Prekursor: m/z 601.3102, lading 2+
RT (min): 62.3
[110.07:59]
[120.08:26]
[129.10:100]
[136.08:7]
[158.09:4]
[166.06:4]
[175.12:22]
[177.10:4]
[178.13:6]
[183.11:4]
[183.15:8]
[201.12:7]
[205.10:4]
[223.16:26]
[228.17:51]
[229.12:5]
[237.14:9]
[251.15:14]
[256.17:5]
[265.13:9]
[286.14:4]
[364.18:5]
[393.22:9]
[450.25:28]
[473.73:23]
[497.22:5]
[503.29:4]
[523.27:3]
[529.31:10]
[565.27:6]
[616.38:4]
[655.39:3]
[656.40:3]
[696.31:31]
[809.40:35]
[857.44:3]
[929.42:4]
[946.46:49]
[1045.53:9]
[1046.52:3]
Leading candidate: [Carbamidomethyl]-VVHIMDFQR
Confidence in the match: 80%
Neutral mass: 1200.606 Da
Assigned peaks: 129.10 [a1] | 110.07 [imm H] | 228.17 [a2] | 946.46 [y7] | 809.40 [y6] | 696.31 [y5] | 450.25 [y3] | 120.08 [imm F] | 223.16 [internal HI-CO] | 473.73 [y7++] | 175.12 [y1] | 251.15 [internal HI] | 237.14 [internal VH] | 393.22 [b3] | 1045.53 [y8] | 565.27 [y4] | 497.22 [internal HIMD] | 256.17 [b2] | 929.42 [y7-NH3] | 158.09 [y1-NH3] | 523.27 [y8++]

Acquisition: Species listed for the study: Escherichia coli and Homo sapiens. Sample conditions: strain: HEK-293; material: cells; method: Q Exactive, data-dependent HCD, unlabeled. Protease for the digest: trypsin. Fragmentation technique: HCD.